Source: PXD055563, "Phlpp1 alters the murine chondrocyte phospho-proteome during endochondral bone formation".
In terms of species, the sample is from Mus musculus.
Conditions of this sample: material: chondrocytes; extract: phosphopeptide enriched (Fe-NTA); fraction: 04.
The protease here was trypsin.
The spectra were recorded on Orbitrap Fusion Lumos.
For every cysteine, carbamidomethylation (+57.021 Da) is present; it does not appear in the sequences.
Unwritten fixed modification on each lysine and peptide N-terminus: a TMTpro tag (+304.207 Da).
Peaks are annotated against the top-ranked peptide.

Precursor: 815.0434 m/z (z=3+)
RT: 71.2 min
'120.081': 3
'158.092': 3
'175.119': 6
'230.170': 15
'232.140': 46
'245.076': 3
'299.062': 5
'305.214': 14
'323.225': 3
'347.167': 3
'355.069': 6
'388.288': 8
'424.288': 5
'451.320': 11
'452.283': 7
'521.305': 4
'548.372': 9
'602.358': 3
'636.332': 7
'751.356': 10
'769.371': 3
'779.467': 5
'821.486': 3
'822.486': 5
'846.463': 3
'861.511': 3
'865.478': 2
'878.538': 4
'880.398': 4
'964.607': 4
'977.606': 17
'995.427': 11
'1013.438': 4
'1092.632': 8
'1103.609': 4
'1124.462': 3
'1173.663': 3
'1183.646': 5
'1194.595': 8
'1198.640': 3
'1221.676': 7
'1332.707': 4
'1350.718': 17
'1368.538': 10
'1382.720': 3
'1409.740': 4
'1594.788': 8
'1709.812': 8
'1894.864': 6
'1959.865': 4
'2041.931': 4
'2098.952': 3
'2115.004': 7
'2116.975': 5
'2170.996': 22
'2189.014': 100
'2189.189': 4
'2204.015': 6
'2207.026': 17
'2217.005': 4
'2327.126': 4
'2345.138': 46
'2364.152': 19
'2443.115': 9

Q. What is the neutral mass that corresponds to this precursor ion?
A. 2442.108 Da, calculated as (m/z − 1.00728) × 3.

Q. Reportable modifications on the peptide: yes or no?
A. Yes, it has phosphorylation on S2.

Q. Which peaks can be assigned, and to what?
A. {"175.12": "y1+ +R", "232.14": "y2+ +G", "347.17": "y3+ +D", "779.47": "y4+ +K", "878.54": "y5+ +V", "977.61": "y6+ +V", "1092.63": "y7+ +D", "1221.68": "y8+ +E", "1350.72": "y9+ +E", "1594.79": "y11+ +ED", "1709.81": "y12+ +D", "452.28": "b1+ +F", "158.09": "y1-NH3+", "861.51": "y5-NH3+", "1332.71": "y9-H2O+", "521.31": "b2-H3PO4+", "636.33": "b3-H3PO4+", "751.36": "b4-H3PO4+", "880.40": "b5-H3PO4+", "995.43": "b6-H3PO4+", "1124.46": "b7-H3PO4+", "1368.54": "b9-H3PO4+", "424.29": "a1+", "2443.12": "precursor+", "120.08": "immonium F", "305.21": "cleaved tag"}

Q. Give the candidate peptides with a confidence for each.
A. FS[Phospho]DDEDEEDVVKDGR
Probability correct: 99%

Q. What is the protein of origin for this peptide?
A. Protein PRRC2B (Prrc2b, Q7TPM1), residues 386 to 400.

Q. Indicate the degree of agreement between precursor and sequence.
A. The m/z should be 815.0434 in theory, so the error is 0.0 ppm.

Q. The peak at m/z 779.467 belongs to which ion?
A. Peak at m/z 779.467, assigned y4+: the last 4 residues (KDGR), charge 1+.

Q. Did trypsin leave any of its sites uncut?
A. Cleavage was missed after K12, for a total of 1.